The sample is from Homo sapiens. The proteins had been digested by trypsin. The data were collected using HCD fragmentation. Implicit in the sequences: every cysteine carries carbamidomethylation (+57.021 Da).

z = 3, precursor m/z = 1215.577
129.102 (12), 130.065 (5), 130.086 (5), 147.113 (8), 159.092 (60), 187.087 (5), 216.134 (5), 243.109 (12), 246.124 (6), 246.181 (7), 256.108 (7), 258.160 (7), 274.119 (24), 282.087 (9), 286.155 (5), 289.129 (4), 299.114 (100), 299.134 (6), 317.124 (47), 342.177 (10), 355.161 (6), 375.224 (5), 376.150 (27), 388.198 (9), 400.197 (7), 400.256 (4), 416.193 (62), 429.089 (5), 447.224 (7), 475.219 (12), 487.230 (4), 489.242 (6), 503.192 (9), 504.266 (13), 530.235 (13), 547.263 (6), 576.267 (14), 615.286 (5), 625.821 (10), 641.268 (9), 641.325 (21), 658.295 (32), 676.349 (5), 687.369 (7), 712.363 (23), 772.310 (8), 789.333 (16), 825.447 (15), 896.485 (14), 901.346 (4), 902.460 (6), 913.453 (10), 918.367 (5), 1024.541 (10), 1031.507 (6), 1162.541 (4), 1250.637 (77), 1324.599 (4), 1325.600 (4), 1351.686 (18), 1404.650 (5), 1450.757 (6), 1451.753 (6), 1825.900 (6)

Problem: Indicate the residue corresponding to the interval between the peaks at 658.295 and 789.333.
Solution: A gap of 131.038 fits methionine (M), residue mass 131.040.

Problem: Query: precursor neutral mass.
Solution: 3643.709 Da, found by subtracting 1.00728 from the m/z and multiplying the difference by 3.

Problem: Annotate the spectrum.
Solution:
y1	147.113
y2	246.181
y3	375.224
y4	504.266
y5	641.325
y6	712.363
y7	825.447
y8	896.485
y9	1024.541
y11	1250.637
y11^2+	625.821
y12	1351.686
y12^2+	676.349
y13	1450.757
y16	1825.900
y16^2+	913.453
b2	317.124
b3	416.193
b4	530.235
b5	658.295
b6	789.333
y1-18	129.102
y1-17	130.086
b2-18	299.114
b5-17	641.268
b6-17	772.310
b7-17	901.346
a2	289.129
a3	388.198
internal SK	216.134
internal NQ	243.109
internal WV-28	258.160
internal WV	286.155
internal VNQ	342.177
internal PEQ	355.161
internal PYD	376.150
internal WVN	400.197
internal ASKL	400.256
internal PYDV	475.219
internal NQME	503.192
internal PYDVT	576.267
imm W	159.092
y13 isotope	1451.753

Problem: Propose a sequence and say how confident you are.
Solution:
- (+43.01)-SWVNQMESQTGEASKLPYDVTPEQALAHEEVK (0.99)

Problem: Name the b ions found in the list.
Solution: b2, b3, b4, b5 and b6.

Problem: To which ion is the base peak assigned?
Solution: Ion b2-18 is the peak at m/z 299.114: the first 2 residues (SW), charge 1+ after loss of water.

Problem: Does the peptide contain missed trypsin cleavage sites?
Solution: 1 altogether: after K15.

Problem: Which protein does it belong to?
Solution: Ras GTPase-activating-like protein IQGAP1 (IQGAP1, P46940), residues 1097 to 1128.